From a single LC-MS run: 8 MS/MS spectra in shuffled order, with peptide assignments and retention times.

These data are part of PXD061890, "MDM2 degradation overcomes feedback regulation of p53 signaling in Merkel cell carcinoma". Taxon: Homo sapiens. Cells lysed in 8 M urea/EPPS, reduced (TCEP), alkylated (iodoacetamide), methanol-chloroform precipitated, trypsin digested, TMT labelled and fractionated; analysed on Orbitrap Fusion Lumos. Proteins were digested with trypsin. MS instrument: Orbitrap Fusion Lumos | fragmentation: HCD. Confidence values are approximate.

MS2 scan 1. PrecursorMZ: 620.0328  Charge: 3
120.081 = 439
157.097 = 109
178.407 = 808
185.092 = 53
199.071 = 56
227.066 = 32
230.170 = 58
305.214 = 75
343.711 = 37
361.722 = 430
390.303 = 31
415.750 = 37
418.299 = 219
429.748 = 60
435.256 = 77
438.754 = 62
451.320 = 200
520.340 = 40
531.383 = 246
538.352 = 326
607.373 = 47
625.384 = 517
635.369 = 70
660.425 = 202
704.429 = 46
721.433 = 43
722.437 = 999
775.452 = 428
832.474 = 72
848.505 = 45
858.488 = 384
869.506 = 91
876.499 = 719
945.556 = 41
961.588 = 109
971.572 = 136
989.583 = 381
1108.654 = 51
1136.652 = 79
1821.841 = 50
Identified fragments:
m/z 722.437: y4
m/z 876.499: b5
m/z 625.384: y3
m/z 120.081: F immonium
m/z 361.722: y4++
m/z 775.452: b4
m/z 858.488: b5-H2O
m/z 989.583: b6
m/z 538.352: y2
m/z 531.383: b2
m/z 418.299: b1
m/z 660.425: b3
m/z 451.320: y1
m/z 971.572: b6-H2O
m/z 157.097: internal PS-CO
m/z 961.588: a6
m/z 869.506: y5
m/z 1136.652: b7
m/z 435.256: y5++
m/z 305.214: tag ion
m/z 185.092: internal PS
m/z 1108.654: a7
m/z 607.373: y3-H2O
m/z 704.429: y4-H2O
m/z 848.505: a5
m/z 520.340: y2-H2O
m/z 390.303: a1
Possible sequences:
1) [TMTpro]-LLEDTLFPSSK[TMTpro]: secure
Retention time: 70.5 min

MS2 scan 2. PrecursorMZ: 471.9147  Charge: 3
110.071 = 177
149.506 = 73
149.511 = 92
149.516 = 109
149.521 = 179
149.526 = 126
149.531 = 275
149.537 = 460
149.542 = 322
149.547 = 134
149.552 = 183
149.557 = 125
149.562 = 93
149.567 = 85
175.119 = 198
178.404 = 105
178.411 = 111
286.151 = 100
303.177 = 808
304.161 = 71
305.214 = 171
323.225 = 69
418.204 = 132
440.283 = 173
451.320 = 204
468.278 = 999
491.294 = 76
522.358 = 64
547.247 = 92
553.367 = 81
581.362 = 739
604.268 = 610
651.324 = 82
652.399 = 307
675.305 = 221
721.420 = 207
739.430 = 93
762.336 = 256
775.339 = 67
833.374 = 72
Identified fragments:
m/z 468.278: b1
m/z 303.177: y2
m/z 581.362: b2
m/z 604.268: y5
m/z 652.399: b3
m/z 762.336: y7
m/z 675.305: y6
m/z 721.420: b4-H2O
m/z 175.119: y1
m/z 440.283: a1
m/z 305.214: tag ion
m/z 418.204: y3
m/z 286.151: y2-NH3
m/z 739.430: b4
m/z 547.247: y4
m/z 553.367: a2
m/z 833.374: y8
Possible sequences:
1) [TMTpro]-YLASAGEDQR: secure
Retention time: 9.7 min

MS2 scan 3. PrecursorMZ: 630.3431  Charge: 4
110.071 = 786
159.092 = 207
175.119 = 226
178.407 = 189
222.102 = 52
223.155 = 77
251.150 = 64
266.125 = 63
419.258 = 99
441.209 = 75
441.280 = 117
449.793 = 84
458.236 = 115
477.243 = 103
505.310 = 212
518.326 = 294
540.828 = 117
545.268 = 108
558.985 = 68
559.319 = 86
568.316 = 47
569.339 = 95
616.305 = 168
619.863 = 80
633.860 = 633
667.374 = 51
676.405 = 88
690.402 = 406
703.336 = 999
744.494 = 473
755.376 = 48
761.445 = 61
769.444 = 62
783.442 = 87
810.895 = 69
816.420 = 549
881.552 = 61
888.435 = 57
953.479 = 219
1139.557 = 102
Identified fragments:
m/z 703.336: y7
m/z 110.071: H immonium
m/z 633.860: b9++
m/z 816.420: y8
m/z 744.494: b4
m/z 690.402: b10++
m/z 518.326: b2
m/z 175.119: y1
m/z 953.479: y9
m/z 505.310: b6++
m/z 159.092: W immonium
m/z 616.305: y6
m/z 540.828: b7++
m/z 441.280: b5++
m/z 458.236: y4
m/z 545.268: y5
m/z 477.243: y9++
m/z 1139.557: y10
m/z 419.258: b1
m/z 569.339: b8++
m/z 783.442: b11++
m/z 223.155: internal LH-CO
m/z 441.209: y4-NH3
m/z 810.895: y15-NH3++
m/z 251.150: internal LH
m/z 266.125: internal HQ
m/z 881.552: b5
m/z 755.376: y14++
m/z 568.316: b12+++
Possible sequences:
1) [TMTpro]-NVLLHQAGEIWHISASPADR: secure
Retention time: 53.2 min

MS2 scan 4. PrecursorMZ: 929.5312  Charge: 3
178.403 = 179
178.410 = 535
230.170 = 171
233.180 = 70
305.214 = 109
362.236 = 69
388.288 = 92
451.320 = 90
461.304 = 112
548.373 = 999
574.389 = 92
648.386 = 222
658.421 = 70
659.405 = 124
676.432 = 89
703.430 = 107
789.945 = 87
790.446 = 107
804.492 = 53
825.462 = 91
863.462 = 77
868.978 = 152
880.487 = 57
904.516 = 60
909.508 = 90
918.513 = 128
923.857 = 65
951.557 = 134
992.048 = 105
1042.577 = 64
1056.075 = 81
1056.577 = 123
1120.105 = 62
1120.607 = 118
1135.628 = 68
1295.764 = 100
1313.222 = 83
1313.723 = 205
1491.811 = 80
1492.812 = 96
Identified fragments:
m/z 548.373: y2
m/z 648.386: b6++
m/z 868.978: b11++
m/z 951.557: y5
m/z 918.513: b12++
m/z 659.405: y3-NH3
m/z 1056.577: b14++ iso1
m/z 1120.607: b15++ iso1
m/z 461.304: b2
m/z 305.214: tag ion
m/z 790.446: b9++ iso1
m/z 703.430: b4
m/z 992.048: b13++
m/z 1295.764: b6
m/z 1492.812: y11 iso1
m/z 574.389: b3
m/z 825.462: b10++
m/z 909.508: b12-H2O++
m/z 451.320: y1
m/z 676.432: y3
m/z 789.945: b9++
m/z 1056.075: b14++
m/z 1491.811: y11
m/z 863.462: b5
m/z 658.421: y3-H2O
m/z 362.236: b1
m/z 923.857: precursor-NH3+++
m/z 1042.577: y13++
m/z 1120.105: b15++
m/z 804.492: y4
Possible sequences:
1) [TMTpro]-GVLEC[Carbamidomethyl]K[TMTpro]PGEASVFQQPK[TMTpro]: secure
Retention time: 38.9 min

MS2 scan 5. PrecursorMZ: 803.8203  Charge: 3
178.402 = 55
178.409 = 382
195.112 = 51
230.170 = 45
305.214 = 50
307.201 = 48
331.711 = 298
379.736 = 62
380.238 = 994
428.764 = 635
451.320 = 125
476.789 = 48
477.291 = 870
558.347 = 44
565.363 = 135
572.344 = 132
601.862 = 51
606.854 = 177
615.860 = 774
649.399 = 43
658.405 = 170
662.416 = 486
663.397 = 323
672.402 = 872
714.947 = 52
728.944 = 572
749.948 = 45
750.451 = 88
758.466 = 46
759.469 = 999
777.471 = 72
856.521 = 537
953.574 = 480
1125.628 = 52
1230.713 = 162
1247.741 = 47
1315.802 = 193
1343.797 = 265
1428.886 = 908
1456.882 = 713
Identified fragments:
m/z 759.469: y5
m/z 380.238: y5++
m/z 1428.886: a12
m/z 672.402: b11++
m/z 477.291: y7++
m/z 615.860: b10++
m/z 1456.882: b12
m/z 428.764: y6++
m/z 728.944: b12++
m/z 856.521: y6
m/z 662.416: y4
m/z 953.574: y7
m/z 663.397: b11-H2O++
m/z 331.711: y4++
m/z 1343.797: b11
m/z 1315.802: a11
m/z 606.854: b10-H2O++
m/z 1230.713: b10
m/z 565.363: y3
m/z 572.344: b9++
m/z 451.320: y1
m/z 777.471: b13++
m/z 195.112: internal PP
m/z 305.214: tag ion
Possible sequences:
1) [TMTpro]-VRPASTGGLSLLPPPPGGK[TMTpro]: secure
Retention time: 46.7 min

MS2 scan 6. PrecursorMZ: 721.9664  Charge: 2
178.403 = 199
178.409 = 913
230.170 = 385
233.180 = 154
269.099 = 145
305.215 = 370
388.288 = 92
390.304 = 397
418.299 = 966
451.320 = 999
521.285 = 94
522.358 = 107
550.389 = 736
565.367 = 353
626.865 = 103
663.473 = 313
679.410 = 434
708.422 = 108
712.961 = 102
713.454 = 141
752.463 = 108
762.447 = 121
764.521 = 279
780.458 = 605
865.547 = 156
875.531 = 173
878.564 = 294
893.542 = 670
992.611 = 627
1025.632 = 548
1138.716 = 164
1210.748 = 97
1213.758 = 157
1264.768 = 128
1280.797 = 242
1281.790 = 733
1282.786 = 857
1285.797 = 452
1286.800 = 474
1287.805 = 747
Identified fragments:
m/z 451.320: y1
m/z 418.299: b1
m/z 550.389: y2
m/z 893.542: b5
m/z 992.611: b6
m/z 780.458: b4
m/z 1025.632: y6
m/z 679.410: b3
m/z 390.304: a1
m/z 305.215: tag ion
m/z 565.367: b2
m/z 663.473: y3
m/z 878.564: y5
m/z 764.521: y4
m/z 875.531: b5-H2O
m/z 865.547: a5
m/z 713.454: precursor-NH3++
m/z 762.447: b4-H2O
m/z 752.463: a4
m/z 712.961: precursor-H2O++
Possible sequences:
1) [TMTpro]-LFNTIVK[TMTpro]: secure
Retention time: 55.6 min

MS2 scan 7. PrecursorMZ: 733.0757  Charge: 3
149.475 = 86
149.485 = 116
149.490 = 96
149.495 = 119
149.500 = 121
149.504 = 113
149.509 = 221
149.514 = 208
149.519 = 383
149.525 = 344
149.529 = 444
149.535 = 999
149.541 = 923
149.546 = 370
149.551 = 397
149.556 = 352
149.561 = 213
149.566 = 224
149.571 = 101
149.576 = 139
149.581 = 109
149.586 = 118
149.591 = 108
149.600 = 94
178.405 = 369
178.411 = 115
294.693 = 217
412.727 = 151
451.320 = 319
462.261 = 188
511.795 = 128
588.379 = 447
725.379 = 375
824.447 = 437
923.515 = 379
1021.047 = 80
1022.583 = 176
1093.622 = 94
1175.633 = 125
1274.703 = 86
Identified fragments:
m/z 588.379: y2
m/z 824.447: b5
m/z 923.515: b6
m/z 725.379: b4
m/z 451.320: y1
m/z 294.693: y2++
m/z 1022.583: b7
m/z 1175.633: y8
m/z 1093.622: b8
m/z 1274.703: y9
Possible sequences:
1) [TMTpro]-GYAEVVVASENSVHK[TMTpro]: secure
Retention time: 29.3 min

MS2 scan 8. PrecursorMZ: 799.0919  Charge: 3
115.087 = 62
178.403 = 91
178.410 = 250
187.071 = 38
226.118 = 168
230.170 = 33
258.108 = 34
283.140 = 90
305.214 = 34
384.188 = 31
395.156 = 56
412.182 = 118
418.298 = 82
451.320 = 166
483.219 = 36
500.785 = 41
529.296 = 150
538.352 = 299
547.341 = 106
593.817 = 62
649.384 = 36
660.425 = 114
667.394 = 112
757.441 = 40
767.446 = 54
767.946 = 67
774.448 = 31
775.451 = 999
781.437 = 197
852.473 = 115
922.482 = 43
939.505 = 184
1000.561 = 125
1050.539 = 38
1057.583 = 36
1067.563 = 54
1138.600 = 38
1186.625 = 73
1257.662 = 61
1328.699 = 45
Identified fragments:
m/z 775.451: b4
m/z 538.352: y2
m/z 781.437: y4
m/z 939.505: y6
m/z 226.118: internal PQ
m/z 451.320: y1
m/z 1000.561: b6
m/z 412.182: internal PQGE
m/z 852.473: y5
m/z 660.425: b3
m/z 667.394: y3
m/z 547.341: b2
m/z 283.140: internal PQG
m/z 418.298: b1
m/z 1186.625: b8
m/z 1257.662: b9
m/z 1067.563: y7
m/z 1328.699: b10
m/z 922.482: y6-NH3
m/z 757.441: b4-H2O
m/z 1050.539: y7-NH3
m/z 187.071: internal GE
m/z 1138.600: y8
m/z 1057.583: b7
m/z 483.219: internal PQGEA
m/z 649.384: y3-H2O
m/z 258.108: internal GEA
m/z 305.214: tag ion
Possible sequences:
1) [TMTpro]-IELDPQGEAAQSANESK[TMTpro]: secure
Retention time: 27.1 min